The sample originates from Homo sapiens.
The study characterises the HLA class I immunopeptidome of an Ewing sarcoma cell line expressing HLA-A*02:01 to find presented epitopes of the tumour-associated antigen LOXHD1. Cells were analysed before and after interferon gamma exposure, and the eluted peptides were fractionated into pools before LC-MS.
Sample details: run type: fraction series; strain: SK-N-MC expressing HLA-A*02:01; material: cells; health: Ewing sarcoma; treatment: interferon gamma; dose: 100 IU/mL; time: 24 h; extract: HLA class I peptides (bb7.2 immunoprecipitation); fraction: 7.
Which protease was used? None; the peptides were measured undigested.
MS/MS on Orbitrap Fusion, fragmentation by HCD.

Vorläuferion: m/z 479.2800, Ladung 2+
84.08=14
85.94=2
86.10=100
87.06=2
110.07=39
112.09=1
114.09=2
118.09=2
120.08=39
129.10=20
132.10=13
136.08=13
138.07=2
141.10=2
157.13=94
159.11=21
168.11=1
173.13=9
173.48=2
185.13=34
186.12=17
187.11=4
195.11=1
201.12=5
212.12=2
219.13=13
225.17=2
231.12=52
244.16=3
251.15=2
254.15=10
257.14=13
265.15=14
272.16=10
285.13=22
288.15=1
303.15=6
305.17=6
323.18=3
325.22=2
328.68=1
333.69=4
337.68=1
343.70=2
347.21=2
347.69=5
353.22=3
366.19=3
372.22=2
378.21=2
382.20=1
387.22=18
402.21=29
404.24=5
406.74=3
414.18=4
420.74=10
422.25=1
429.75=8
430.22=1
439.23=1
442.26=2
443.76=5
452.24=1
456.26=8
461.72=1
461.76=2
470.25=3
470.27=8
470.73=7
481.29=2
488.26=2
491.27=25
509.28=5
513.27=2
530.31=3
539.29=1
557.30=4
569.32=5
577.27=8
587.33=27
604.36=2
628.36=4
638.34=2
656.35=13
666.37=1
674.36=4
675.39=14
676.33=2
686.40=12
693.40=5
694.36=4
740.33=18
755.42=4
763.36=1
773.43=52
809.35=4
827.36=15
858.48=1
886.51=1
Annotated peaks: 118.09 (y1 +V); 265.15 (y2 +F); 402.21 (y3 +H); 530.31 (y4 +K); 587.33 (y5 +G); 686.40 (y6 +V); 343.70 (y6^2+); 773.43 (y7 +S); 387.22 (y7^2+); 886.51 (y8 +L); 443.76 (y8^2+); 185.13 (b2 +AL); 272.16 (b3 +S); 693.40 (b7); 347.21 (b7^2+); 420.74 (b8^2+ +F); 755.42 (y7-H2O); 378.21 (y7-H2O^2+); 254.15 (b3-H2O); 353.22 (b4-H2O); 675.39 (b7-H2O); 157.13 (a2); 470.27 (precursor-H2O^2+); 159.11 (int SV-CO); 173.13 (int LS-CO); 186.12 (int GK); 187.11 (int SV); 201.12 (int LS); 257.14 (int HF-CO); 285.13 (int HF); 323.18 (int GKH); 372.22 (int SVGK); 422.25 (int VGKH); 84.08 (immonium K-NH3); 86.10 (immonium L/I); 110.07 (immonium H); 120.08 (immonium F)
Top candidate: ALSVGKHFV, probability 99%
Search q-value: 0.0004
Order not shown by the fragments: none